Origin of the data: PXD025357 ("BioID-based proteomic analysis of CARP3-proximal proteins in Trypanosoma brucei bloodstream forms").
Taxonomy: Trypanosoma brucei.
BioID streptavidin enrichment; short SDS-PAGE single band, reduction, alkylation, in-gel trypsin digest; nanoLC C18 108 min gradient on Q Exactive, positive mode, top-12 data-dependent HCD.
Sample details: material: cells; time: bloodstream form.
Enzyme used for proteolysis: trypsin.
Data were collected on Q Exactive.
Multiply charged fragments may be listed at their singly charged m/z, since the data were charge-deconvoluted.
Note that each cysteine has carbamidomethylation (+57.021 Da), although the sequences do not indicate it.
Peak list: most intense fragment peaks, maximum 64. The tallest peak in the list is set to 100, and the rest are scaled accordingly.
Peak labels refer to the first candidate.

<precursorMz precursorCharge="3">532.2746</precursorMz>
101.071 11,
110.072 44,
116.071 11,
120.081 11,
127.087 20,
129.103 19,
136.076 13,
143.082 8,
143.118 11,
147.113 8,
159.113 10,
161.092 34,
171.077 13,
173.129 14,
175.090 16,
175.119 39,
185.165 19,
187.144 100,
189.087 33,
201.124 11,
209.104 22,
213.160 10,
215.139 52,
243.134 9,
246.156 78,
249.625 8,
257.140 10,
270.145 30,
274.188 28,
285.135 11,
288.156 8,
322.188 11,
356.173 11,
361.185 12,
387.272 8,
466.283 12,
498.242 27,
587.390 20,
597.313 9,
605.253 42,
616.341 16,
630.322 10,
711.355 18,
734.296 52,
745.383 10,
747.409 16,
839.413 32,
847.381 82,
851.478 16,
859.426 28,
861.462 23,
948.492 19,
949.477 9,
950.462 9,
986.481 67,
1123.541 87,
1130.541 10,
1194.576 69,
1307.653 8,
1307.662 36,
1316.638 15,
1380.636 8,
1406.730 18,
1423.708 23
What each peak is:
ion	m/z
y1 +R	175.119
y2 +A	246.156
y3 +D	361.185
y4 +H	498.242
y4++	249.625
y5 +V	597.313
y6 +N	711.355
y7 +Q	839.413
y8 +F	986.481
y9 +H	1123.541
y10 +A	1194.576
y11 +I	1307.662
y12 +V	1406.730
b2 +TS	189.087
b3 +V	288.156
b2-H2O	171.077
b3-H2O	270.145
a2	161.092
internal VI-CO	185.165
internal AH	209.104
internal VI	213.160
internal HF-CO	257.140
internal HF	285.135
internal IAH	322.188
internal AHF	356.173
Imm-Q	101.071
Imm-H	110.072
Imm-F	120.081
Peptide: TSVIAHFQNVHDAR - near certain
Modified residues: none
Monoisotopic mass: 1593.8012 Da
Precursor error: +0.5 ppm
Matched intensity: 51%
Bonds covered: 12 of 13
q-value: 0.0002
From protein: RNA-binding protein, putative (Tb11.01.5690, Q382C7)
Precursor neutral mass: 1593.802 Da
Residues whose order the peaks leave open: T1-S2